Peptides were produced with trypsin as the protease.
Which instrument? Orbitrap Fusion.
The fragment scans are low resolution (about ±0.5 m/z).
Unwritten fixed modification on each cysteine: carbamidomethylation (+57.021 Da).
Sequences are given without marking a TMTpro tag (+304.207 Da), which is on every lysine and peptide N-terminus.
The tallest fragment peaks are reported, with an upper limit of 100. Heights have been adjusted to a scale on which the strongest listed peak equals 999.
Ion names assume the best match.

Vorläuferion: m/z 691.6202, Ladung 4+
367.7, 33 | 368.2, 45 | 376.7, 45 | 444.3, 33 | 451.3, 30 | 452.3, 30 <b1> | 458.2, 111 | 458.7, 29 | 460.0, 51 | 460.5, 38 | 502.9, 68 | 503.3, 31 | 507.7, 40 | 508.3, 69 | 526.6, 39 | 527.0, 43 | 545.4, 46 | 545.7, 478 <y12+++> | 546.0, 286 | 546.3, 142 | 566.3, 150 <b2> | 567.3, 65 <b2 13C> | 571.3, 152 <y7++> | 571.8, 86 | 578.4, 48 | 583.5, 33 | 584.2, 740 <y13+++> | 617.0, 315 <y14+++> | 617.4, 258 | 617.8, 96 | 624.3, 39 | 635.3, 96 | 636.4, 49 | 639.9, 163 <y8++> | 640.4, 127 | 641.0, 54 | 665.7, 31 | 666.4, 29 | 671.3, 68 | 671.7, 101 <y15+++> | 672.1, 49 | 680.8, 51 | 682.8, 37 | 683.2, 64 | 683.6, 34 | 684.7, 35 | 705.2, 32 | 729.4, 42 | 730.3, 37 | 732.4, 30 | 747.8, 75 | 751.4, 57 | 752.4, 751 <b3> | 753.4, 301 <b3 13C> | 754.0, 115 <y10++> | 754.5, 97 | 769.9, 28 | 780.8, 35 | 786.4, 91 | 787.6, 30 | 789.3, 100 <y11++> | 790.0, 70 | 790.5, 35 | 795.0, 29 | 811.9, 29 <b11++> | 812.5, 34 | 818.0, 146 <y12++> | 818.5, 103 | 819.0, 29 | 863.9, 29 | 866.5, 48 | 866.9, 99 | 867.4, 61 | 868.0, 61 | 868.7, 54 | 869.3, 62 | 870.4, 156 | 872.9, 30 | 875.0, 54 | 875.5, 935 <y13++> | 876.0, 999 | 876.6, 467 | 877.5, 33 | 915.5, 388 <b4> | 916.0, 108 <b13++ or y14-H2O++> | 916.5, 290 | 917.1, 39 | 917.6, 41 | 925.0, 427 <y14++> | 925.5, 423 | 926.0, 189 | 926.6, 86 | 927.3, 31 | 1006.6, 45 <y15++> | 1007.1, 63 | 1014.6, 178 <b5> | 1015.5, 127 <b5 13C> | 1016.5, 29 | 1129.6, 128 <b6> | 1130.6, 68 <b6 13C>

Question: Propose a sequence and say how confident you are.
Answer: FNWYVDGAEVHHAQTKPR
Confidence in the match: 0.99
Could also be: none in contention